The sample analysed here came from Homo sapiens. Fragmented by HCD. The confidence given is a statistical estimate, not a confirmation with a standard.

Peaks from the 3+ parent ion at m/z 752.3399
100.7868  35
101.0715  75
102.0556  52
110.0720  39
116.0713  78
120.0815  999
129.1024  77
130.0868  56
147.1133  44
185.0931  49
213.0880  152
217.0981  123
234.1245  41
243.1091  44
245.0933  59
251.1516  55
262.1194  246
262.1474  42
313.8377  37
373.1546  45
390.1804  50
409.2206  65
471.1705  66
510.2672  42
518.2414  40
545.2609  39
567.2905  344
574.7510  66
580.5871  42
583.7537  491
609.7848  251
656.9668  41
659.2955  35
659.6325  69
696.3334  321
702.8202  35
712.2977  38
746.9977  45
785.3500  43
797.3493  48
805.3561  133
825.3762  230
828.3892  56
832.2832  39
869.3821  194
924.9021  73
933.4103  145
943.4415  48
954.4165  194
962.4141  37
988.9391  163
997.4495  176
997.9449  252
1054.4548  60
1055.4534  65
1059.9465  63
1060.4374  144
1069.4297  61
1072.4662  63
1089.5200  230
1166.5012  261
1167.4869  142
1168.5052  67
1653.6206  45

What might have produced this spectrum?
1. FNQQQRTGEPDEEEGTFRS [0.99]

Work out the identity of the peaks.
101.0715 is Imm-Q; 102.0556 is Imm-E; 120.0815 is Imm-F; 185.0931 is internal-PD-CO; 213.0880 is internal-PD; 234.1245 is a2; 243.1091 is internal-NQ; 245.0933 is b2-NH3; 262.1194 is b2; 262.1474 is y2; 373.1546 is b3-NH3; 390.1804 is b3; 409.2206 is y3; 471.1705 is internal-EPDE; 510.2672 is y4; 518.2414 is b4; 545.2609 is b9^2+; 567.2905 is y5; 574.7510 is y10-H2O^2+; 583.7537 is y10^2+; 696.3334 is y6; 805.3561 is y14^2+; 825.3762 is y7; 869.3821 is y15^2+; 924.9021 is y16-NH3^2+; 933.4103 is y16^2+; 943.4415 is b8-NH3; 954.4165 is y8; 988.9391 is y17-NH3^2+; 997.4495 is b17^2+; 997.9449 is b17^2+ 13C; 1054.4548 is y18^2+; 1069.4297 is y9; 1072.4662 is b9-NH3; 1089.5200 is b9; 1166.5012 is y10

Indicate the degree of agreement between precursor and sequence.
The calculated m/z comes out at 752.3368, for an error of +4.1 ppm.